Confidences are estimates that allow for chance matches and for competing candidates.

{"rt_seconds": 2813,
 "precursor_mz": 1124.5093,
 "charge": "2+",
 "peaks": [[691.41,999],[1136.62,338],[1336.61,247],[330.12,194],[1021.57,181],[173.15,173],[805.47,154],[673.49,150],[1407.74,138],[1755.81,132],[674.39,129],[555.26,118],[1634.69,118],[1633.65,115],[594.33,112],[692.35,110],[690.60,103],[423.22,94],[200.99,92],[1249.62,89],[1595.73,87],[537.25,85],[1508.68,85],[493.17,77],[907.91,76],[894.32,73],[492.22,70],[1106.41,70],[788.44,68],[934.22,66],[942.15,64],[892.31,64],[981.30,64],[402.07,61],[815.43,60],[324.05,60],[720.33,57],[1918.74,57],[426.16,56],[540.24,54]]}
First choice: SLEYC(+57.02)STASIDSENPPDLNK(+8.01)
Match confidence: 0.99
Molecular formula: C87[13C]6H146N22[15N]2O38S; Bond coverage: 13 of 19; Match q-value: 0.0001; From protein: DNA-dependent protein kinase catalytic subunit (PRKDC, P78527); Organism: Homo sapiens; Measured neutral mass: 2247.004 Da
Peak annotations: 594.33 -> y5 | 691.41 -> y6 | 805.47 -> y7 | 1021.57 -> y9 | 1136.62 -> y10 | 1249.62 -> y11 | 1336.61 -> y12 | 1407.74 -> y13 | 1508.68 -> y14 | 1595.73 -> y15 | 1755.81 -> y16 | 1918.74 -> y17 | 200.99 -> b2 | 330.12 -> b3 | 493.17 -> b4 | 673.49 -> y6-H2O | 788.44 -> y7-NH3 | 894.32 -> b8-H2O | 981.30 -> b9-H2O | 173.15 -> a2 | 692.35 -> y6 13C

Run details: Sample source (organism): Homo sapiens. The sample: strain: HEK293 Flp-In T-REx; material: whole cell lysate; medium: SILAC DMEM high glucose with 10% dialyzed FBS; time: 72 h after siRNA transfection; silac mix: TRABD siRNA versus non-targeting siRNA. Proteins were proteolysed with trypsin. For these measurements the instrument was Orbitrap Ascend and fragmentation was done by HCD. The fragment scans are low resolution (about ±0.5 m/z).